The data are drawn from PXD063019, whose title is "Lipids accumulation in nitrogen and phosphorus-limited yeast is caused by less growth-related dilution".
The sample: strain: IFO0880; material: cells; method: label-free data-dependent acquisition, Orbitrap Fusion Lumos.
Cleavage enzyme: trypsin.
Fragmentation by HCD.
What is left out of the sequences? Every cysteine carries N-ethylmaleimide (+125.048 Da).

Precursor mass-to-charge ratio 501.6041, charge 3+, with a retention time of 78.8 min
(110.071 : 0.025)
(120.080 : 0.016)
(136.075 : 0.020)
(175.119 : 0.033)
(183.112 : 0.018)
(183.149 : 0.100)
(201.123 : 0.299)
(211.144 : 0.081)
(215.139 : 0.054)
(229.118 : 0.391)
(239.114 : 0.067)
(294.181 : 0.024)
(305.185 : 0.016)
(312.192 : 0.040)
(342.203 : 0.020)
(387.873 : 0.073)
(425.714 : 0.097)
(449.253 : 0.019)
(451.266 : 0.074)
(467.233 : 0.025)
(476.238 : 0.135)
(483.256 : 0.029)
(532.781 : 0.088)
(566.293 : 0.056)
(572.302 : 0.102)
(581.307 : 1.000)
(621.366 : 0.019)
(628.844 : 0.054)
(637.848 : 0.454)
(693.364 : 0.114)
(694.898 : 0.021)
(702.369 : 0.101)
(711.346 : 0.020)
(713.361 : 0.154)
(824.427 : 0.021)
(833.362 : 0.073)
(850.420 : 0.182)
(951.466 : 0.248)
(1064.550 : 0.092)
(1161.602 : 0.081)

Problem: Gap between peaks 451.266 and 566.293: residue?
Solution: Taking the difference yields 115.027, in agreement with aspartate (D), residue mass 115.027.

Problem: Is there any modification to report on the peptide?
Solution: No.

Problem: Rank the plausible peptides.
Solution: VELPLTHFDLYR (prob. 99%)

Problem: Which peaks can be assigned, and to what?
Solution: 175.119 y1 +R, 451.266 y3 +LY, 566.293 y4 +D, 713.361 y5 +F, 850.420 y6 +H, 425.714 y6^2+, 951.466 y7 +T, 476.238 y7^2+, 1064.550 y8 +L, 532.781 y8^2+, 1161.602 y9 +P, 581.307 y9^2+, 387.873 y9^3+, 637.848 y10^2+ +L, 702.369 y11^2+ +E, 229.118 b2 +VE, 342.203 b3 +L, 467.233 y7-18^2+, 572.302 y9-18^2+, 628.844 y10-18^2+, 693.364 y11-18^2+, 201.123 a2, 183.149 internal LP-28, 211.144 internal LP, 215.139 internal LT, 239.114 internal TH, 294.181 internal PLT-18, 312.192 internal PLT, 449.253 internal PLTH, 711.346 internal PLTHFD, 110.071 immonium H, 120.080 immonium F, 136.075 immonium Y